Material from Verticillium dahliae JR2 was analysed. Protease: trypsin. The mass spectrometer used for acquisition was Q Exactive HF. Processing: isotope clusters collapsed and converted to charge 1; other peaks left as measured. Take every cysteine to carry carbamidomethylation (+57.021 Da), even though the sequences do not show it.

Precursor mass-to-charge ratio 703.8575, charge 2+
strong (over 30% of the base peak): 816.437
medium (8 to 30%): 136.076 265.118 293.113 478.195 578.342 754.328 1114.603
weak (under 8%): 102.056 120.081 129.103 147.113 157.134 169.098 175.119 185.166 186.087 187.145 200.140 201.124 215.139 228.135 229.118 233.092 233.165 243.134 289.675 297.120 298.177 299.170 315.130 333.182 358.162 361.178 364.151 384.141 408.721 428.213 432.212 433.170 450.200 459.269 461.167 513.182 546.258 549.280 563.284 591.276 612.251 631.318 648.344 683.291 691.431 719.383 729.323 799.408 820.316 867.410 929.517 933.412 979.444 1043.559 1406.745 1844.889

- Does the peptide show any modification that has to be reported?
  No, nothing to report.

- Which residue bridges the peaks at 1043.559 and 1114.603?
  A gap of 71.044 fits alanine (A), residue mass 71.037.

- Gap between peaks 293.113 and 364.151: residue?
  The gap comes to 71.038. The residue that fits is alanine (A), residue mass 71.037.

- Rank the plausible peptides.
  YEANIPAVSTWR (confident, 99%)

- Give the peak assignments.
  102.06 → E immonium
136.08 → Y immonium
169.10 → internal PA
175.12 → y(1)
186.09 → internal AN
200.14 → internal NI-CO
228.14 → internal NI
265.12 → a(2)
293.11 → b(2)
297.12 → internal EAN-H2O
299.17 → internal ANI
315.13 → internal EAN
364.15 → b(3)
408.72 → y(7)(2+)
428.21 → internal EANI
450.20 → a(4)
461.17 → b(4)-NH3
478.20 → b(4)
549.28 → y(4)
563.28 → a(5)
591.28 → b(5)
631.32 → y(5)-NH3
648.34 → y(5)
719.38 → y(6)
799.41 → y(7)-NH3
816.44 → y(7)
929.52 → y(8)
1043.56 → y(9)
1114.60 → y(10)

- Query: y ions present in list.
  y1, y4, y5, y6, y7, y8, y9 and y10.

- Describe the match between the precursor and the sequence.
  Theoretical m/z = 703.8568, thus error = +1.0 ppm.